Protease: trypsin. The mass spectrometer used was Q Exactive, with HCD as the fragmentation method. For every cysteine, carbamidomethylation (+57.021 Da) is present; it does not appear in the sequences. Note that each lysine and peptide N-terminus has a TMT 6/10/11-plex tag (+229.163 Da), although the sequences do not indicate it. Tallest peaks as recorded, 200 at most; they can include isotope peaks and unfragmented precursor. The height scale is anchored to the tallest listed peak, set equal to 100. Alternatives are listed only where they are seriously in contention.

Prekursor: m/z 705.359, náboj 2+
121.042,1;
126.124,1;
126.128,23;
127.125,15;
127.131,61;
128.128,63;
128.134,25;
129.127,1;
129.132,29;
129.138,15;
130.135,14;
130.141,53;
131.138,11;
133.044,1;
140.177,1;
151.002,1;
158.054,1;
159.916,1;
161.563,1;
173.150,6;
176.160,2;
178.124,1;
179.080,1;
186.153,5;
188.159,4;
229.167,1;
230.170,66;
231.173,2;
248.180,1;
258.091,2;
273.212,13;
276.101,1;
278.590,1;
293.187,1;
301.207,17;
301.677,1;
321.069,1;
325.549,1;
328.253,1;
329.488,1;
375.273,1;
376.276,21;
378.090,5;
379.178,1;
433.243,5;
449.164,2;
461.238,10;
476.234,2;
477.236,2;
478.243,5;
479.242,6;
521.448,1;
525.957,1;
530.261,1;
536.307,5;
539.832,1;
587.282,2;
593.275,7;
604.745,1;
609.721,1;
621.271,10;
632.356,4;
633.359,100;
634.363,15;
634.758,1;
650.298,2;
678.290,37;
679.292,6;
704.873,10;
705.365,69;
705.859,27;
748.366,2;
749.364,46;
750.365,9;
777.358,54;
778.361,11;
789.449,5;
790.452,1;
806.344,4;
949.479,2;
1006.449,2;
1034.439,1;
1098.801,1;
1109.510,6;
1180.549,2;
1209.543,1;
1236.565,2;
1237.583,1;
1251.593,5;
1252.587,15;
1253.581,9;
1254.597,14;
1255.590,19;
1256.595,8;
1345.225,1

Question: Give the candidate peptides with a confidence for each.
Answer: ACCGVPCK, probability 99%

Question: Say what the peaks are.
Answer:
y1 +K: 376.276
y2 +C: 536.307
y3 +P: 633.359
y5 +GV: 789.449
y6 +C: 949.479
y7 +C: 1109.510
b1 +A: 301.207
b2 +C: 461.238
b3 +C: 621.271
b4 +G: 678.290
b5 +V: 777.358
b7 +PC: 1034.439
a1: 273.212
a2: 433.243
a3: 593.275
a4: 650.298
a5: 749.364
a7: 1006.449
internal PC: 258.091
internal CC: 321.069
internal CCG: 378.090
C(cam) immonium: 133.044
tag ion: 230.170
tag reporter: 126.124
tag reporter: 126.128
tag reporter: 127.125
tag reporter: 127.131
tag reporter: 128.128
tag reporter: 128.134
tag reporter: 129.127
tag reporter: 129.132
tag reporter: 129.138
tag reporter: 130.135
tag reporter: 130.141
tag reporter: 131.138
tag ion M+1: 231.173
y3 M+1: 634.363
b4 M+1: 679.292
a5 M+1: 750.365
b5 M+1: 778.361
y5 M+1: 790.452

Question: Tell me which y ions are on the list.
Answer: y1, y2, y3, y5, y6 and y7.

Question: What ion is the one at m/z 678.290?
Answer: The ion b4 accounts for m/z 678.290: the first 4 residues (ACCG), charge 1+.

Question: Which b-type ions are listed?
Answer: b1, b2, b3, b4, b5 and b7.

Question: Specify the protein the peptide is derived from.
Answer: Collagen alpha-3(VI) chain (COL6A3, P12111), residues 2028 to 2035.